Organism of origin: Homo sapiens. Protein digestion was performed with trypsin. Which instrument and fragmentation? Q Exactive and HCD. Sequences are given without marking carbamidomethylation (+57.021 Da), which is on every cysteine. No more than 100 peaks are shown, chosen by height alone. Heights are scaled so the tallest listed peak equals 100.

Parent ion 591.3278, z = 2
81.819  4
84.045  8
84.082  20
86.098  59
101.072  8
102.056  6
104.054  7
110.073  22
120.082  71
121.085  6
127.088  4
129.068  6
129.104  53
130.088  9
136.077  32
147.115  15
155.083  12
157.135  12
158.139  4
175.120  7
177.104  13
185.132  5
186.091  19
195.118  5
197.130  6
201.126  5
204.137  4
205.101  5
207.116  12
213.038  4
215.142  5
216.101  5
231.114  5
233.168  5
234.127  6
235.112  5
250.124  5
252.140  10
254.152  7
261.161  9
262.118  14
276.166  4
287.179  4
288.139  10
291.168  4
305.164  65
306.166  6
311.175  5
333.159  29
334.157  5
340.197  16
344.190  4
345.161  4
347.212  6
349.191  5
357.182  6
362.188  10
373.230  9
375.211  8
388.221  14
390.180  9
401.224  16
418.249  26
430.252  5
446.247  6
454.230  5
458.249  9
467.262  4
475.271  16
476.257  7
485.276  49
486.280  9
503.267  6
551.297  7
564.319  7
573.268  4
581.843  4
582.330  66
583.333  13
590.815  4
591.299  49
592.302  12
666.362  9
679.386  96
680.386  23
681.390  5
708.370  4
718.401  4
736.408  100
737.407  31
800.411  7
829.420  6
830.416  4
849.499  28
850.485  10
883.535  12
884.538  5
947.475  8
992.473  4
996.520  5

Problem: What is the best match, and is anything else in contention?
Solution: AGGFLGPPPPSGK
Certainty: 0.99

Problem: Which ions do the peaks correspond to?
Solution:
84.082,imm. K-NH3
86.098,imm. L/I
101.072,a2
120.082,imm. F
121.085,imm. F M+1
127.088,internal-GP-CO
129.068,b2
129.104,y1-H2O
130.088,y1-NH3
147.115,y1
155.083,internal-GP
177.104,internal-GF-CO
186.091,b3
204.137,y2
205.101,internal-GF
233.168,internal-FL-CO
261.161,internal-FL
291.168,y3
305.164,a4
306.166,a4 M+1
333.159,b4
340.197,y7++
349.191,internal-GPPP
388.221,y4
418.249,a5
446.247,b5
467.262,y5-H2O
475.271,a6
476.257,internal-PPPPS
485.276,y5
486.280,y5 M+1
503.267,b6
564.319,y6-H2O
582.330,y6
583.333,y6 M+1
679.386,y7
680.386,y7 M+1
681.390,y7 M+2
718.401,y8-H2O
736.408,y8
737.407,y8 M+1
849.499,y9